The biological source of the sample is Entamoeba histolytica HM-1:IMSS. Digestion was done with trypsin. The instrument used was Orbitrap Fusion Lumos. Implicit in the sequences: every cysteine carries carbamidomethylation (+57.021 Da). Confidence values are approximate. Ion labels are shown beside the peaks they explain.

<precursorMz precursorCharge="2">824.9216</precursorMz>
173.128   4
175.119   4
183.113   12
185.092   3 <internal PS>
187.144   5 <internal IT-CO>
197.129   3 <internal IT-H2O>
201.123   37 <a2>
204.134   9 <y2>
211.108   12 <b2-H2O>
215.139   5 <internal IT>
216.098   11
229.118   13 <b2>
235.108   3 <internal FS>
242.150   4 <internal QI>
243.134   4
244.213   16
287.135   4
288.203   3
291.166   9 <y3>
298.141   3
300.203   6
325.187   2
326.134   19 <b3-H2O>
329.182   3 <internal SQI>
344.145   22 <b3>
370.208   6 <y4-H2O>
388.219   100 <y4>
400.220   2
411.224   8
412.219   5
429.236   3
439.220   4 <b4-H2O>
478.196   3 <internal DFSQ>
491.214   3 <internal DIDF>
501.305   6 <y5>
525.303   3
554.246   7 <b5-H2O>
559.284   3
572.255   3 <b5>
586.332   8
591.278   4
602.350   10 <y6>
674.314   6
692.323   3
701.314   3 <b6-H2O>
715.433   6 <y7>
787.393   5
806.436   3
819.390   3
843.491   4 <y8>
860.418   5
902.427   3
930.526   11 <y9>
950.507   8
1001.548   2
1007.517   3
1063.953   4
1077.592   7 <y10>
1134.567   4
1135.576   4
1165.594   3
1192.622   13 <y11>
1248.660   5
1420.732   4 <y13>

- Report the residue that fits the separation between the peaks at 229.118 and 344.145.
  The gap amounts to 115.027; the matching residue is aspartate (D) at residue mass 115.027.

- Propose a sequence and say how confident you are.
  EVDIDFSQITIPSGK
Estimated confidence: 0.90
Looks chimeric with: NTALLQAESLLSSSGR/2 at m/z 823.94, with y1 175.12, b2 216.10, b3 287.14, b4 400.22, y8 806.44, y11 1134.57